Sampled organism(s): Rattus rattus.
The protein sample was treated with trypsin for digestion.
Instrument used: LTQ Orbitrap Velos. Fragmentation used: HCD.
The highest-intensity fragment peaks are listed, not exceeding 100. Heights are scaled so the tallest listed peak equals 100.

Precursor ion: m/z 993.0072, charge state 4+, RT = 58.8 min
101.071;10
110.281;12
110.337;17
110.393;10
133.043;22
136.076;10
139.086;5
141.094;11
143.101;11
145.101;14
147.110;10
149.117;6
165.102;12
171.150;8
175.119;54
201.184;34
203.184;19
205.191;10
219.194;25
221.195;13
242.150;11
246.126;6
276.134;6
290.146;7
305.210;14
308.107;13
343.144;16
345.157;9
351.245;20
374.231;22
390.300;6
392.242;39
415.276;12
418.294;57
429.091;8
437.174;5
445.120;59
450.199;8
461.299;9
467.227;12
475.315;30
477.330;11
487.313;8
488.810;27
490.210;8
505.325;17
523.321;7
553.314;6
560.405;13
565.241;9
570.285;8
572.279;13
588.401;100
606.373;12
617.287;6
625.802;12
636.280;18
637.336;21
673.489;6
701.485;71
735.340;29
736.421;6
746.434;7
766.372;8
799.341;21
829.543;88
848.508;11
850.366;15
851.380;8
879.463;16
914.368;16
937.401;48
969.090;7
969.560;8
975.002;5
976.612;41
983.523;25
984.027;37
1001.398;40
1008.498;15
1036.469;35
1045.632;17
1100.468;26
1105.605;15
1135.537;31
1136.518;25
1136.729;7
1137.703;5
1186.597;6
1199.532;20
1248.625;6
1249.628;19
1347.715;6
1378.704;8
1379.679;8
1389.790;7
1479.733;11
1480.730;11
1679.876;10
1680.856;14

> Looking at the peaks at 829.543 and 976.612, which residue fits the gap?
The distance between the peaks is 147.069, which fits the residue mass of phenylalanine (F), 147.068.

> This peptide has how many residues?
It contains 29 residues.

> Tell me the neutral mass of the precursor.
M = (m/z − 1.00728) × 4 = 3968.000 Da.

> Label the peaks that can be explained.
101.071 -> imm. Q, 133.043 -> imm. C(cam), 136.076 -> imm. Y, 175.119 -> y_1, 290.146 -> y_2, 305.210 -> tag ion, 390.300 -> a_1, 418.294 -> b_1, 437.174 -> y_3, 475.315 -> b_2, 560.405 -> a_3, 565.241 -> y_4, 572.279 -> y_5-CH4SO, 588.401 -> b_3, 636.280 -> y_5, 673.489 -> a_4, 701.485 -> b_4, 735.340 -> y_6-CH4SO, 746.434 -> int PK(+304.21)TD, 799.341 -> y_6, 829.543 -> b_5, 850.366 -> y_7-CH4SO, 851.380 -> y_7-CH4SO iso1, 914.368 -> y_7, 937.401 -> y_8-CH4SO, 969.090 -> b_12++, 976.612 -> b_6, 1001.398 -> y_8, 1008.498 -> int PK(+304.21)TDM(+15.99)D, 1036.469 -> y_9-CH4SO, 1100.468 -> y_9, 1135.537 -> y_10-CH4SO, 1199.532 -> y_10, 1248.625 -> y_11-CH4SO, 1389.790 -> b_10-H2O

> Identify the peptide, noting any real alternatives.
- (+304.21)-IGLIQFC(+57.02)LSAPK(+304.21)TDM(+15.99)DNQIVVSDYAQM(+15.99)DR, probability 99%

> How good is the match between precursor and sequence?
The calculated value is m/z 993.0059, and the resulting error is +1.4 ppm.

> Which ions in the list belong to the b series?
b1, b2, b3, b4, b5, b6 and b12.

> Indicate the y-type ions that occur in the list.
y1, y2, y3, y4, y5, y6, y7, y8, y9 and y10.

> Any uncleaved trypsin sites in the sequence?
The chain stayed uncut after K12, which makes 1.